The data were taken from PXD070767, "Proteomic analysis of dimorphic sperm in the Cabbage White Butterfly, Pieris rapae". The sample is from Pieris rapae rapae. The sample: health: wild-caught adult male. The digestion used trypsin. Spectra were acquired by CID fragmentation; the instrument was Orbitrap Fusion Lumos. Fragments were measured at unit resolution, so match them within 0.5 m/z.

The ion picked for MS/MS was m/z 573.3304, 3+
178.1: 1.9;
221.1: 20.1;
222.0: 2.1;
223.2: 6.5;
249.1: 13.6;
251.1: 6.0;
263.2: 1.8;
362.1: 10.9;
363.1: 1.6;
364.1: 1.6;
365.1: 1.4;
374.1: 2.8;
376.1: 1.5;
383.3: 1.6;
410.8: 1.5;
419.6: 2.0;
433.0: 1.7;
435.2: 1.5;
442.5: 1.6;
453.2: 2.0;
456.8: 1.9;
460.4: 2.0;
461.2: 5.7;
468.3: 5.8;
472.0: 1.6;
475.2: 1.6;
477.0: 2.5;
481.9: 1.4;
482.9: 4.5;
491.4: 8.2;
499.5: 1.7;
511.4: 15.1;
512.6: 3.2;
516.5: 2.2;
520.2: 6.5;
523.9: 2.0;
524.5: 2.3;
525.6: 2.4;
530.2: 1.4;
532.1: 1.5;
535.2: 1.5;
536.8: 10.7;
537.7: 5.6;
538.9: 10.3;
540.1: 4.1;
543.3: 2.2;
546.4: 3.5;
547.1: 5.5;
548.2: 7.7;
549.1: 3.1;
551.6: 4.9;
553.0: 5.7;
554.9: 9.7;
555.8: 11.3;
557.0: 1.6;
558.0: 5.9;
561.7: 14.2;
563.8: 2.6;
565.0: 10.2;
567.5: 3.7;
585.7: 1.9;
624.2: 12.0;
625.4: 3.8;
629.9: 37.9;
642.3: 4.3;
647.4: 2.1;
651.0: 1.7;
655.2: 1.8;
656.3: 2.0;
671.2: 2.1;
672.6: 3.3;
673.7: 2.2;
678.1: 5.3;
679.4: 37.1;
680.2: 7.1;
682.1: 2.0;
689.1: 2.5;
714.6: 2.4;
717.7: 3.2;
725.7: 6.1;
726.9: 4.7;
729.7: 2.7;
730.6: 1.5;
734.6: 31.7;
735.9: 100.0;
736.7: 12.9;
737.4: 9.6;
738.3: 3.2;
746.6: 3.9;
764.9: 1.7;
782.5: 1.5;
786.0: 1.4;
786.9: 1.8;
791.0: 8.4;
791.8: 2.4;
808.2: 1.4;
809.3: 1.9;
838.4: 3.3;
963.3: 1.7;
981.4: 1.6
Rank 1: HIIAIMSNTLIHNIK, firm
PTMs: none | Formula: C77H132N22O20S | Calculated mass: 1716.9709 Da | Precursor error: -0.9 ppm | Cleavages seen: 10 of 14 | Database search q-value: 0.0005 | Neutral mass: 1716.969 Da | Residues whose order the peaks leave open: I5-M6, S7-N8, N13-K15
Assigned peaks: 679.4 = b6 | 734.6 = y13++ | 511.4 = y4 | 624.2 = y5 | 538.9 = b10-H2O++ | 737.4 = y6 | 791.0 = y14++ | 491.4 = b9++ | 680.2 = b6 isotope | 223.2 = a2 | 251.1 = b2 | 678.1 = y12++ | 642.3 = y11++ | 625.4 = y5 isotope | 838.4 = y7 | 738.3 = y6 isotope | 374.1 = y3